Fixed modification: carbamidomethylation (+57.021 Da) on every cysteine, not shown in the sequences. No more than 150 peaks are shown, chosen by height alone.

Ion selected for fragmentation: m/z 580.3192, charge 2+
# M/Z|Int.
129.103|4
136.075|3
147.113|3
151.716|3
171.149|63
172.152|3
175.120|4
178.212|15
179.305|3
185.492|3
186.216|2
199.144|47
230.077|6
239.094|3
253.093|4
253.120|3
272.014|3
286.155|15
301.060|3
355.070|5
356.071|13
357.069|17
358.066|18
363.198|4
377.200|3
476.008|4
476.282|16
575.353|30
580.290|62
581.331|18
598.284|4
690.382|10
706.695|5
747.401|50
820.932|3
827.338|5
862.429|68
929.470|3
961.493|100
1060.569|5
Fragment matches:
175.12 → y1
363.20 → y3
476.28 → y4
575.35 → y5
690.38 → y6
747.40 → y7
862.43 → y8
961.49 → y9
1060.57 → y10
199.14 → b2
171.15 → a2
172.15 → a2 M+1
Proposed sequence: VVVDGN(deam)VITSR
Estimated probability: 99%
Formula: C49H86N14O18
Calculated mass: 1158.6245 Da
Precursor error: -0.5 ppm
Matched intensity: 63%
Backbone bonds with an ion: 9 of 10
Organism: Trichoplusia ni
Residues whose order the peaks leave open: T9-S10

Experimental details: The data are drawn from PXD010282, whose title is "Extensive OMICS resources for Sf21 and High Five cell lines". Organisms in this study: Spodoptera frugiperda and Trichoplusia ni. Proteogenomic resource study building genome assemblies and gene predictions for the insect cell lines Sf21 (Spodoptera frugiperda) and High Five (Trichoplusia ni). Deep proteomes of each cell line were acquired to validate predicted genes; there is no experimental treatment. Sample details: strain: High Five; material: cells; extract: tryptic peptides, high pH reversed-phase prefractionated; method: MaxQuant Andromeda peak list, HCD FTMS. The digest was prepared with trypsin. Fragments with a clear isotope pattern were recalculated as singly charged ions.